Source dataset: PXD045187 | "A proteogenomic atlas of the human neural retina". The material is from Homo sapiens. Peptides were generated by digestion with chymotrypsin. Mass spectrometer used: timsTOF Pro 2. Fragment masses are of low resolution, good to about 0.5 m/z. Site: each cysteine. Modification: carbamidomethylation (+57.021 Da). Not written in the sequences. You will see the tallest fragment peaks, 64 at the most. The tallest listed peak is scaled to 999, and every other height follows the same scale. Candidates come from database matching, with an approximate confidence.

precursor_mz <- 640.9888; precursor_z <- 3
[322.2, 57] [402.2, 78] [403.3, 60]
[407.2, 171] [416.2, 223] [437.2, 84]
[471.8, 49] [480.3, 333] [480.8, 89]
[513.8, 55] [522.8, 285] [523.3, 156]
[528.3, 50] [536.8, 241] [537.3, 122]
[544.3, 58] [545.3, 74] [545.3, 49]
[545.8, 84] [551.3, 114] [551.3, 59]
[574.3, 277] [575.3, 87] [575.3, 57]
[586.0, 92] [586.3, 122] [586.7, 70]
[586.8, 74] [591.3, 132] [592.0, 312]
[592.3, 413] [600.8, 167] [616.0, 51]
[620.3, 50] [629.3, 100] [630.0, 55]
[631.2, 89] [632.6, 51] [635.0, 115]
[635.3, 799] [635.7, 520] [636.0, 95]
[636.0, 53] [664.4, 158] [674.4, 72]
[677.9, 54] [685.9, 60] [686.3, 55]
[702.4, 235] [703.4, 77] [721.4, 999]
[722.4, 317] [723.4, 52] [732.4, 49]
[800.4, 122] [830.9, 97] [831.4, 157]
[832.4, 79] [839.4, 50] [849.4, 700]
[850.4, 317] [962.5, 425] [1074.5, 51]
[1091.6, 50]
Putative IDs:
1. SRSNEKEQLQGLNDRF 99%
PTMs: none
Formula: C79H129N27O29
Share of listed intensity explained: 64%
Cleavages seen: 12 of 15
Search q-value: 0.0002
Protein's organism: Homo sapiens
Residues the ladder does not order: S1-R2, S3-E5
Fragment matches: y6+ = 721.4, prec-H2O+++ = 635.3, y7+ = 849.4, y8+ = 962.5, b8++ = 480.3, y6+ isotope = 722.4, y7+ isotope = 850.4, b10-H2O++ = 592.0, b5+ = 574.3, b9++ or y9-H2O++ = 536.8, b6+ = 702.4, b7++ = 416.2, b10++ = 600.8, y5+ = 664.4, b7+ = 831.4, b15+++ = 586.3, b14++ = 800.4, y4+ = 551.3, b11++ = 629.3, y14-NH3++ or y14-H2O++ = 830.9, b5+ isotope = 575.3, y3+ = 437.2, y9++ = 545.8, b12++ = 685.9, y2+ = 322.2, y14++ = 839.4, b11-H2O++ = 620.3